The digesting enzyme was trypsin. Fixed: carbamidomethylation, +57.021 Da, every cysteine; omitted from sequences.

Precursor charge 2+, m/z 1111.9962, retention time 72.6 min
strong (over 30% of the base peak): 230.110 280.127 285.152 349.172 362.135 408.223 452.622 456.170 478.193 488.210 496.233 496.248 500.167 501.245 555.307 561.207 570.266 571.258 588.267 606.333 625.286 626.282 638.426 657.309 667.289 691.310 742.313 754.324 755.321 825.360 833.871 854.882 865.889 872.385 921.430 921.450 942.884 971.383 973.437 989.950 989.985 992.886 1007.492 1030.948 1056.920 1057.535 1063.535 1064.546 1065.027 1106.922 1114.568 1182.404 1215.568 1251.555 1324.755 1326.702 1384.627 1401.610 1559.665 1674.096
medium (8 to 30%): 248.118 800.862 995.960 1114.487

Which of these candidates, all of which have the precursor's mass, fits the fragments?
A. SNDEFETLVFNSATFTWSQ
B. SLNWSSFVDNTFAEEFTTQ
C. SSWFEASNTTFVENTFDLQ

The answer is B. Matched b and y ions by option: 0 for A, 10 for B and 0 for C.

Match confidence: very high
Assigned peaks: {"y3": 349.17, "y4": 496.25, "y5": 625.29, "y6": 754.32, "y7": 825.36, "y12": 1401.61, "b4": 501.25, "b5": 588.27, "b8": 921.45, "b11": 1251.56, "y2-H2O": 230.11, "b5-H2O": 570.27, "b5-NH3": 571.26, "b6-H2O": 657.31, "int DNTF": 478.19}